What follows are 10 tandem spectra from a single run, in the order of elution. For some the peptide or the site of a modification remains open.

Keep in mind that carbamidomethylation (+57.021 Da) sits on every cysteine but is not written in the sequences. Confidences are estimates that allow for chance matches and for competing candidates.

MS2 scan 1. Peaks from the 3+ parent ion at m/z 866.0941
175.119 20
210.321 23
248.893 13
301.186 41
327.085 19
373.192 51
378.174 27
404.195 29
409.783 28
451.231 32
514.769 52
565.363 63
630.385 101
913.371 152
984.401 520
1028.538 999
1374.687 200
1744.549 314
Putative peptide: SESHESGAGAAPQFVIPDADKEVVR
Est. probability: 60%
Also possible: none
Explained peaks:
175.119 20 y(1)
210.321 23 unknown
248.893 13 unknown
301.186 41 unknown
327.085 19 unknown
373.192 51 unknown
378.174 27 unknown
404.195 29 unknown
409.783 28 unknown
451.231 32 unknown
514.769 52 y(9)++
565.363 63 unknown
630.385 101 y(5)
913.371 152 b(10)
984.401 520 b(11)
1028.538 999 y(9)
1374.687 200 unknown
1744.549 314 unknown

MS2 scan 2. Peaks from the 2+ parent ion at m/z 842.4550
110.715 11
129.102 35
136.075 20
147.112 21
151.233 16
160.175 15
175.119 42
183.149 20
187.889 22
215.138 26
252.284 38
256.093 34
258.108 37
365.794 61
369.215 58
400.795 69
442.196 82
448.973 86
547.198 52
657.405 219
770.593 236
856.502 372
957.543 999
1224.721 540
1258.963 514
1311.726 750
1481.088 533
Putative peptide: ASDVSGPITGAAAVALQR
Est. probability: 90%
Also possible: none
Modified residues: none | Calculated mass: 1682.8951 Da | Error: +0.2 ppm
Explained peaks:
110.715 11 unknown
129.102 35 unknown
136.075 20 unknown
147.112 21 unknown
151.233 16 unknown
160.175 15 unknown
175.119 42 y(1)
183.149 20 unknown
187.889 22 unknown
215.138 26 IT internal
252.284 38 unknown
256.093 34 b(3)-H2O
258.108 37 unknown
365.794 61 unknown
369.215 58 GPIT internal
400.795 69 unknown
442.196 82 b(5)-H2O
448.973 86 unknown
547.198 52 unknown
657.405 219 y(6)
770.593 236 unknown
856.502 372 y(9)
957.543 999 y(10)
1224.721 540 y(13)
1258.963 514 unknown
1311.726 750 y(14)
1481.088 533 unknown

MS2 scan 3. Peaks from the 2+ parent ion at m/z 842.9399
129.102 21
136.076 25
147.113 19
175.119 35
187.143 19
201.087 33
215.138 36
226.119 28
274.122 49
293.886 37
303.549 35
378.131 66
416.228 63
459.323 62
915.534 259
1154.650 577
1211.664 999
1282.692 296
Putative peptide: MAAEAGPAAGLTIAEGVR
Est. probability: 90%
Also possible: none
Modified residues: none | Calculated mass: 1683.8614 Da | Error: +2.3 ppm
Explained peaks:
129.102 21 unknown
136.076 25 unknown
147.113 19 unknown
175.119 35 y(1)
187.143 19 LT-CO internal
201.087 33 AE internal
215.138 36 LT internal
226.119 28 AGP internal
274.122 49 b(3)
293.886 37 unknown
303.549 35 unknown
378.131 66 unknown
416.228 63 unknown
459.323 62 unknown
915.534 259 y(9)
1154.650 577 y(12)
1211.664 999 y(13)
1282.692 296 y(14)

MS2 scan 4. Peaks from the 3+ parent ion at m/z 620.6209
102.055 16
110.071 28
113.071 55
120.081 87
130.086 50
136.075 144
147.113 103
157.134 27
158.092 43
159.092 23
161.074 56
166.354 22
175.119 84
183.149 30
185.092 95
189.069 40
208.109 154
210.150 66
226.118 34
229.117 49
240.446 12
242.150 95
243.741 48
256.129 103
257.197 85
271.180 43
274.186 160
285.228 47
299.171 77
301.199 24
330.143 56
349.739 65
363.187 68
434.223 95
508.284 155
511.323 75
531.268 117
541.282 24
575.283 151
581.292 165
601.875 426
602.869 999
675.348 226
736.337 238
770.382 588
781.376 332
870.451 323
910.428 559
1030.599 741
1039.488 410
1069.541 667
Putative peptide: GMSAYAQLQEAEFASEK
Est. probability: 90%
Also possible: none
Modified residues: none | Calculated mass: 1858.8407 Da | Error: +0.1 ppm
Explained peaks:
102.055 16 imm E
110.071 28 unknown
113.071 55 unknown
120.081 87 imm F
130.086 50 y(1)-NH3
136.075 144 imm Y
147.113 103 y(1)
157.134 27 unknown
158.092 43 unknown
159.092 23 unknown
161.074 56 a(2)
166.354 22 unknown
175.119 84 unknown
183.149 30 unknown
185.092 95 unknown
189.069 40 b(2)
208.109 154 unknown
210.150 66 unknown
226.118 34 unknown
229.117 49 unknown
240.446 12 unknown
242.150 95 unknown
243.741 48 unknown
256.129 103 unknown
257.197 85 unknown
271.180 43 unknown
274.186 160 unknown
285.228 47 unknown
299.171 77 unknown
301.199 24 unknown
330.143 56 unknown
349.739 65 unknown
363.187 68 y(3)
434.223 95 y(4)
508.284 155 unknown
511.323 75 unknown
531.268 117 unknown
541.282 24 unknown
575.283 151 unknown
581.292 165 y(5)
601.875 426 unknown
602.869 999 unknown
675.348 226 unknown
736.337 238 unknown
770.382 588 unknown
781.376 332 y(7)
870.451 323 unknown
910.428 559 y(8)
1030.599 741 unknown
1039.488 410 unknown
1069.541 667 unknown

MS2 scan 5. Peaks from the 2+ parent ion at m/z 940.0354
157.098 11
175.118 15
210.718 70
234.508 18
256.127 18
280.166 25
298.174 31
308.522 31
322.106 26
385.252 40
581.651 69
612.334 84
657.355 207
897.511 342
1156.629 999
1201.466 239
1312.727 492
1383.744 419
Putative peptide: VVPSIAGVSATPSVAGTPLR
Est. probability: 90%
Also possible: none
Modified residues: none | Calculated mass: 1878.0575 Da | Error: -0.6 ppm
Explained peaks:
157.098 11 GV internal
175.118 15 y(1)
210.718 70 unknown
234.508 18 unknown
256.127 18 GTP internal
280.166 25 PSI-H2O internal
298.174 31 PSI internal
308.522 31 unknown
322.106 26 unknown
385.252 40 y(3)
581.651 69 unknown
612.334 84 unknown
657.355 207 unknown
897.511 342 y(9)
1156.629 999 y(12)
1201.466 239 unknown
1312.727 492 y(14)
1383.744 419 y(15)

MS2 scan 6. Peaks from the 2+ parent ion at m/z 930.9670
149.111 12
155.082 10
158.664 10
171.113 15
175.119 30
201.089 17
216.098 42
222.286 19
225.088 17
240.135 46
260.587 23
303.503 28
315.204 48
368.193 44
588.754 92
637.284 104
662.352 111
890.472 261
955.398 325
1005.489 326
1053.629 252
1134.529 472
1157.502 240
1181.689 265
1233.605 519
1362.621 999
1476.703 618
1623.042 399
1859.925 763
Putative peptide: GLSQLEVEDEVTSDLAR
Est. probability: 99%
Also possible: none
Modified residues: none | Calculated mass: 1859.9113 Da | Error: +4.4 ppm
Explained peaks:
149.111 12 unknown
155.082 10 unknown
158.664 10 unknown
171.113 15 b(2)
175.119 30 y(1)
201.089 17 unknown
216.098 42 SQ internal
222.286 19 unknown
225.088 17 unknown
240.135 46 b(3)-H2O
260.587 23 unknown
303.503 28 unknown
315.204 48 unknown
368.193 44 b(4)-H2O
588.754 92 unknown
637.284 104 unknown
662.352 111 y(6)
890.472 261 y(8)
955.398 325 unknown
1005.489 326 y(9)
1053.629 252 unknown
1134.529 472 y(10)
1157.502 240 unknown
1181.689 265 unknown
1233.605 519 y(11)
1362.621 999 y(12)
1476.703 618 unknown
1623.042 399 unknown
1859.925 763 unknown

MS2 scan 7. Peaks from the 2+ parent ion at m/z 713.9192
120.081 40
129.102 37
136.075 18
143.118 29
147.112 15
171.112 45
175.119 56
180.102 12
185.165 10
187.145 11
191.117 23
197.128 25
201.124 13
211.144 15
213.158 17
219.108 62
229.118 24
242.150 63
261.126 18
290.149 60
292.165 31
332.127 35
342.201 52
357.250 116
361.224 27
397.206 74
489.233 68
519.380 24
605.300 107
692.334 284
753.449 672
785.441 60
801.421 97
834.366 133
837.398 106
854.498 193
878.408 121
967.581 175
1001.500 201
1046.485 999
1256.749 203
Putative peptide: AVAFALTPGLEPIK
Est. probability: 99%
Also possible: none
Modified residues: none | Calculated mass: 1425.8232 Da | Error: +0.5 ppm
Explained peaks:
120.081 40 imm F
129.102 37 y(1)-H2O
136.075 18 unknown
143.118 29 a(2)
147.112 15 y(1)
171.112 45 b(2)
175.119 56 unknown
180.102 12 unknown
185.165 10 unknown
187.145 11 unknown
191.117 23 unknown
197.128 25 unknown
201.124 13 unknown
211.144 15 unknown
213.158 17 unknown
219.108 62 unknown
229.118 24 unknown
242.150 63 b(3)
261.126 18 unknown
290.149 60 AFA internal
292.165 31 unknown
332.127 35 unknown
342.201 52 unknown
357.250 116 y(3)
361.224 27 unknown
397.206 74 PGLE internal
489.233 68 unknown
519.380 24 unknown
605.300 107 unknown
692.334 284 unknown
753.449 672 y(7)
785.441 60 unknown
801.421 97 unknown
834.366 133 unknown
837.398 106 unknown
854.498 193 y(8)
878.408 121 unknown
967.581 175 y(9)
1001.500 201 unknown
1046.485 999 unknown
1256.749 203 unknown

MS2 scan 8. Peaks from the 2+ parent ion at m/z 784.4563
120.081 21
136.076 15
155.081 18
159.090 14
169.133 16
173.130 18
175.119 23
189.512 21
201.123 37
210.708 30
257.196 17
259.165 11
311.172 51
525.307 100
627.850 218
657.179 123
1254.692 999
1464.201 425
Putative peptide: SLLPVDKLVEAVER
Est. probability: 60%
Also possible: none
Explained peaks:
120.081 21 unknown
136.076 15 unknown
155.081 18 unknown
159.090 14 unknown
169.133 16 unknown
173.130 18 a(2)
175.119 23 y(1)
189.512 21 unknown
201.123 37 b(2)
210.708 30 unknown
257.196 17 unknown
259.165 11 unknown
311.172 51 unknown
525.307 100 unknown
627.850 218 y(11)++
657.179 123 unknown
1254.692 999 y(11)
1464.201 425 unknown

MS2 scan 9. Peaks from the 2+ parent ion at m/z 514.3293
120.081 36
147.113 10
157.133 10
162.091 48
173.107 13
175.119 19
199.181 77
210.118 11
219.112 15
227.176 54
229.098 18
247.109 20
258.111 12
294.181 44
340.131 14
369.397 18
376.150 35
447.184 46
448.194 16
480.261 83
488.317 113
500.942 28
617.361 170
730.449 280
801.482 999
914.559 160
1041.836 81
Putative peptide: LLALESLLR
Est. probability: 99%
Also possible: none
Modified residues: none | Calculated mass: 1026.6437 Da | Error: +0.3 ppm
Explained peaks:
120.081 36 unknown
147.113 10 unknown
157.133 10 unknown
162.091 48 unknown
173.107 13 unknown
175.119 19 y(1)
199.181 77 a(2)
210.118 11 unknown
219.112 15 unknown
227.176 54 b(2)
229.098 18 unknown
247.109 20 unknown
258.111 12 unknown
294.181 44 unknown
340.131 14 unknown
369.397 18 unknown
376.150 35 unknown
447.184 46 unknown
448.194 16 unknown
480.261 83 unknown
488.317 113 y(4)
500.942 28 unknown
617.361 170 y(5)
730.449 280 y(6)
801.482 999 y(7)
914.559 160 y(8)
1041.836 81 unknown

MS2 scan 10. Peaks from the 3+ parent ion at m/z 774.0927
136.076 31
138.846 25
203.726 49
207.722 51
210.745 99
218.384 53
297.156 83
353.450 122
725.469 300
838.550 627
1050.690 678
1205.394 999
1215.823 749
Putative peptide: [-17.0265]-QNVSGPEGNAAVYVLLLQVPLR
Est. probability: 60%
Also possible: none
Explained peaks:
136.076 31 imm Y
138.846 25 unknown
203.726 49 unknown
207.722 51 unknown
210.745 99 unknown
218.384 53 unknown
297.156 83 a(3)
353.450 122 unknown
725.469 300 y(6)
838.550 627 y(7)
1050.690 678 y(9)
1205.394 999 unknown
1215.823 749 unknown

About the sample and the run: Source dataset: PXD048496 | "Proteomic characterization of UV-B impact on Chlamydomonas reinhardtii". The sample derives from Chlamydomonas reinhardtii. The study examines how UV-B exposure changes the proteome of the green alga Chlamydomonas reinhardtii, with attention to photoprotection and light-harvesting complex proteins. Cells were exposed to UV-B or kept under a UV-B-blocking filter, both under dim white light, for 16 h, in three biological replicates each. Conditions of this sample: material: cells, membrane-enriched pellet; treatment: UV-B; time: 16 h; medium: High Salt Medium. Cleaved with trypsin. What were the spectra measured on? Q Exactive HF.